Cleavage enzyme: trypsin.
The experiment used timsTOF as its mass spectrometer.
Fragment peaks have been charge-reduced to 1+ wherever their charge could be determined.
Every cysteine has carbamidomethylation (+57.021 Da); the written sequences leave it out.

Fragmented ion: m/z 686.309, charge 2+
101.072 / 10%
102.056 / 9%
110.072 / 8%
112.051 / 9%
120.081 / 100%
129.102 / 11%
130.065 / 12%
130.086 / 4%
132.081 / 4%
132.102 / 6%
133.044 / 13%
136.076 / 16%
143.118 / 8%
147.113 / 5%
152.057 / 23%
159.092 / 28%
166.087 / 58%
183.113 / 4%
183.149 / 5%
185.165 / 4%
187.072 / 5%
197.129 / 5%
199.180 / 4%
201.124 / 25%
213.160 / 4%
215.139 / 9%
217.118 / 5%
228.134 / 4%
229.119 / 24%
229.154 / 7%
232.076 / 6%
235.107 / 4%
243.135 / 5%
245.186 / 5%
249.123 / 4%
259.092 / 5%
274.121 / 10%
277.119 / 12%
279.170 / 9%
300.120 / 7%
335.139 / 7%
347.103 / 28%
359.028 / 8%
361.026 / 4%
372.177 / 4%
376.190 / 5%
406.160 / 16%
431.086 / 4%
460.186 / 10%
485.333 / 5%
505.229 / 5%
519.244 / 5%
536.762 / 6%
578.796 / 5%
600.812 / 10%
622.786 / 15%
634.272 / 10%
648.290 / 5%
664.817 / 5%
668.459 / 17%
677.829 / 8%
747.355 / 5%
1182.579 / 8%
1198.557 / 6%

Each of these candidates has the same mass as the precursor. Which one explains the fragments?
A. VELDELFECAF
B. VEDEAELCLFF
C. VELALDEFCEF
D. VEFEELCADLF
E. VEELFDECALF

Option D, VEFEELCADLF. The counts of b and y ions that match are 2 for A, 2 for B, 2 for C, 7 for D and 3 for E.

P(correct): 99%
Annotated peaks:
y1: 166.09
y2: 279.17
b2: 229.12
b3: 376.19
b4: 505.23
b5: 634.27
b6: 747.36
a2: 201.12
internal CAD: 347.10
internal EEL: 372.18
internal EFE: 406.16
internal LCAD: 460.19
internal FEEL: 519.24
Imm-E: 102.06
Imm-F: 120.08
Imm-C(cam): 133.04